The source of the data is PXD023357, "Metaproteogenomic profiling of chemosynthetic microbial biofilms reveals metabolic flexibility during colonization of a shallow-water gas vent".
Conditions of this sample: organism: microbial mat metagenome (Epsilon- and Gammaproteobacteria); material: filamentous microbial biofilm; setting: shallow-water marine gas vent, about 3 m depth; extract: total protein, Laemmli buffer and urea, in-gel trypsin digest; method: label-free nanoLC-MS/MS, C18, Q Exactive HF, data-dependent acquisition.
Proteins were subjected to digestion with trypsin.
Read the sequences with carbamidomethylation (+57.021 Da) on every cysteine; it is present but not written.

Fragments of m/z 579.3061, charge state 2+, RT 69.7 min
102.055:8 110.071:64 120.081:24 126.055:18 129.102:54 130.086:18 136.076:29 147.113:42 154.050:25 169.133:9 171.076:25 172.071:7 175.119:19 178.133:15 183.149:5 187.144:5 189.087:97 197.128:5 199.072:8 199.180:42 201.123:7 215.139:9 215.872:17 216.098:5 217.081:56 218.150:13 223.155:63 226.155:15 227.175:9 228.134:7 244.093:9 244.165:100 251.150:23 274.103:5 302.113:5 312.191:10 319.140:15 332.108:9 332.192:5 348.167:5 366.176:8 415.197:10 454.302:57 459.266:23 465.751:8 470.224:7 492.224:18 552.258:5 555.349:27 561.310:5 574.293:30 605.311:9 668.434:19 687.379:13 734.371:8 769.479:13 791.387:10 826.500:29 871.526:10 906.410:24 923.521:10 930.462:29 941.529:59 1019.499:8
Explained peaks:
147.113,y1 +K
244.165,y2 +P
454.302,y4 +PL
555.349,y5 +T
668.434,y6 +L
769.479,y7 +T
826.500,y8 +G
941.529,y9 +D
217.081,b2 +SE
332.108,b3 +D
129.102,y1-H2O
130.086,y1-NH3
226.155,y2-H2O
923.521,y9-H2O
199.072,b2-H2O
189.087,a2
187.144,int. TL-CO
197.128,int. TL-H2O
215.139,int. TL
274.103,int. DGT
312.191,int. LTP
102.055,imm E
Putative IDs:
#1 SEDGTLTPLPK: high
Modified residues: none; Calculated mass: 1156.5976 Da; Precursor error: +0.1 ppm; Intensity explained: 49%; Cleavages seen: 8 of 10; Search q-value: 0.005; Neutral mass: 1156.598 Da